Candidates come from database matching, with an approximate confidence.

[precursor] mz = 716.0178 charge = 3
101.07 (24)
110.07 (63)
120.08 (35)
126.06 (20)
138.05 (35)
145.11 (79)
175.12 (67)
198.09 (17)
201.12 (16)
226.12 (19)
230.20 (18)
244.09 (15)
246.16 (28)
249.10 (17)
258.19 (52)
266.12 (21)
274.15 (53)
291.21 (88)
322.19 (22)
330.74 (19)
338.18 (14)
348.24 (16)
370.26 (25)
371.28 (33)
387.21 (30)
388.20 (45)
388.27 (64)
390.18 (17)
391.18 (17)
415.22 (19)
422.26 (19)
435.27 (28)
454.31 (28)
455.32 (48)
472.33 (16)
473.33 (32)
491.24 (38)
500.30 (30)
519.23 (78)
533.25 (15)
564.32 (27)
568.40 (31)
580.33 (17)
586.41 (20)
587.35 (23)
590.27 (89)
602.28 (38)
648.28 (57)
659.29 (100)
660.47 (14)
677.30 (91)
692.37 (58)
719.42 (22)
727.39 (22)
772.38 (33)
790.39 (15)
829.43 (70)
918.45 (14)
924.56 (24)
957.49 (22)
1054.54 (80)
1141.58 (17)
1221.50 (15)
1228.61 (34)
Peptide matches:
  [+144.1021]-ENMASLQSSPQHQELFR [almost certain]
Elemental formula: C88[13C]3H144N27[15N]O30S
Mass error: -3.7 ppm
Share of listed intensity explained: 57%
Bonds covered: 16 of 16
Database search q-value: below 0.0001
From protein: Very long-chain specific acyl-CoA dehydrogenase, mitochondrial (Acadvl, P50544)
Protein positions: 617-633
Observed mass: 2145.032 Da
Order not shown by the fragments: none
Fragment annotation: {"175.12": "y1+", "322.19": "y2+", "435.27": "y3+", "564.32": "y4+", "692.37": "y5+", "829.43": "y6+", "415.22": "y6++", "957.49": "y7+", "1054.54": "y8+", "1141.58": "y9+", "1228.61": "y10+", "274.15": "b1+", "388.20": "b2+", "519.23": "b3+", "590.27": "b4+", "677.30": "b5+", "790.39": "b6+", "918.45": "b7+", "659.29": "b5-H2O+", "772.38": "b6-H2O+", "246.16": "a1+", "491.24": "a3+", "201.12": "internal SL", "226.12": "internal PQ", "266.12": "internal QH", "101.07": "immonium Q", "110.07": "immonium H", "120.08": "immonium F", "145.11": "intact tag"}

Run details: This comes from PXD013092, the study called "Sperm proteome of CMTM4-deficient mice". The sample was sourced from Mus musculus. Conditions of this sample: material: sperm; itraq mix: Cmtm4 knockout and wild type. The peptides come from proteins digested with trypsin. Instrument used: Q Exactive.